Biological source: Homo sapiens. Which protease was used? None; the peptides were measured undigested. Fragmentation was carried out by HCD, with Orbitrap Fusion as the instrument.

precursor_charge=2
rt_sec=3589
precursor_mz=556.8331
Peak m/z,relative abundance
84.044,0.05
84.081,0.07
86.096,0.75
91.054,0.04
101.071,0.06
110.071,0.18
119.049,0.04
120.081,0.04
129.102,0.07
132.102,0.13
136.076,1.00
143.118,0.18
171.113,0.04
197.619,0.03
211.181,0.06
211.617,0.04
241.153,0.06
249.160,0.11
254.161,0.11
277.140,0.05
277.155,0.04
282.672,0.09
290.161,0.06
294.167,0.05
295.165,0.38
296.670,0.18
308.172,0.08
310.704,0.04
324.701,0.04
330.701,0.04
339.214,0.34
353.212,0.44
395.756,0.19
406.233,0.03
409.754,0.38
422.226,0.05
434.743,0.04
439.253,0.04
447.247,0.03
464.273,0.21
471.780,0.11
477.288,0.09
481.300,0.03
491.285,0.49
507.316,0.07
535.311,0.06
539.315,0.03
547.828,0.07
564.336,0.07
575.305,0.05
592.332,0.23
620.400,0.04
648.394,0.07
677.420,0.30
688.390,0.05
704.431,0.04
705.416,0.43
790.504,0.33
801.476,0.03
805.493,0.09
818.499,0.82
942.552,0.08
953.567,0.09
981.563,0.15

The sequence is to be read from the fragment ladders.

The precursor at m/z 556.8331 with charge 2+ has a neutral mass of 1111.652 Da.

y ions, from the C-terminus, starting at water plus a proton (19.018):
y1 132.102: +113.084 = L/I
y2 295.165: +163.063 = Y
y? 805.493: +510.328 = a gap that this step does not resolve
y? 942.552: +137.059 = H
Taking the last y ion from MH+ leaves 170.11 = possibly A + V, or G + L/I (order not shown)

Starting from a proton (1.007), the b series reads from the N-terminus:
b2 171.113: +170.106 = possibly A + V, or G + L/I (order not shown)
b3 308.172: +137.059 = H
b4 464.273: +156.101 = R
b5 592.332: +128.059 = Q
b6 705.416: +113.084 = L/I
b7 818.499: +113.083 = L/I
b8 981.563: +163.064 = Y
Subtract the last b ion from the whole peptide (MH+, less water): 113.09 = L/I

Partial sequence: (170.106 Da)HRQLLYL. I and L are not distinguished.

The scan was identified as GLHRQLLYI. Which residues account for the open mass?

The gap of 170.106 is GL, calculated 170.106.
Whole peptide: calculated 1111.650 Da, measured 1111.652.

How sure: 99%
Annotated peaks: 84.044 imm Q-NH3 | 86.096 imm L/I | 101.071 imm Q | 110.071 imm H | 132.102 y1 | 136.076 imm Y | 143.118 a2 | 171.113 b2 | 277.155 y2-H2O | 290.161 b3-H2O | 294.167 HR internal | 295.165 y2 | 296.670 b5++ | 308.172 b3 | 353.212 b6++ | 409.754 b7++ | 422.226 HRQ internal | 447.247 b4-NH3 | 464.273 b4 | 471.780 y7++ | 491.285 b8++ | 535.311 LHRQ internal | 547.828 precursor-H2O++ | 564.336 a5 | 575.305 b5-NH3 | 592.332 b5 | 677.420 a6 | 688.390 b6-NH3 | 705.416 b6 | 790.504 a7 | 801.476 b7-NH3 | 805.493 y6 | 818.499 b7 | 942.552 y7 | 953.567 a8 | 981.563 b8